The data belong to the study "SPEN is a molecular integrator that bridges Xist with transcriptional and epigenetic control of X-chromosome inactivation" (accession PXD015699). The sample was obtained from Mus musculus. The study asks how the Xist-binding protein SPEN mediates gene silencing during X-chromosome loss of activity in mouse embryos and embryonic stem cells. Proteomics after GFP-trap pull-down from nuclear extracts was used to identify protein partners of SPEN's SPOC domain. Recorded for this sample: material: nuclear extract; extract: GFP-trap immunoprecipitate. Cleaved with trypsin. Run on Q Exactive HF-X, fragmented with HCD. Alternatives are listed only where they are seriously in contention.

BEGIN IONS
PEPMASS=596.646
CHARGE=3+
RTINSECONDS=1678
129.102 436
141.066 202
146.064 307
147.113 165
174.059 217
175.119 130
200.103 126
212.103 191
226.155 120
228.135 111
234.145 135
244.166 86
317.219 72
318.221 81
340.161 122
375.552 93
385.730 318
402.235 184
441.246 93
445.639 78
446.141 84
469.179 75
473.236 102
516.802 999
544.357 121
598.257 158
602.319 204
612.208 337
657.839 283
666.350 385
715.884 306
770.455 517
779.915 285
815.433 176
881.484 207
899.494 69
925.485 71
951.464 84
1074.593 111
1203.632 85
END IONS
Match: GTAGAVQEGSITRGTPASK
ID confidence: 0.99
Protein match: Nuclear receptor corepressor 1 (Ncor1, Q60974); Residues: 1145-1163; Order not shown by the fragments: G1-T2, G4-A5, G9-T15, P16-A17
Peak annotations: 129.102 -> y(1)-H2O, 141.066 -> b(2)-H2O, 147.113 -> y(1), 200.103 -> AGA internal, 212.103 -> b(3)-H2O, 228.135 -> GAV internal, 234.145 -> y(2), 340.161 -> b(5)-H2O, 402.235 -> y(4), 602.319 -> y(12)^2, 657.839 -> y(13)-NH3^2, 666.350 -> y(13)^2, 715.884 -> y(14)^2, 779.915 -> y(16)^2, 815.433 -> y(17)^2, 1074.593 -> y(11), 1203.632 -> y(12)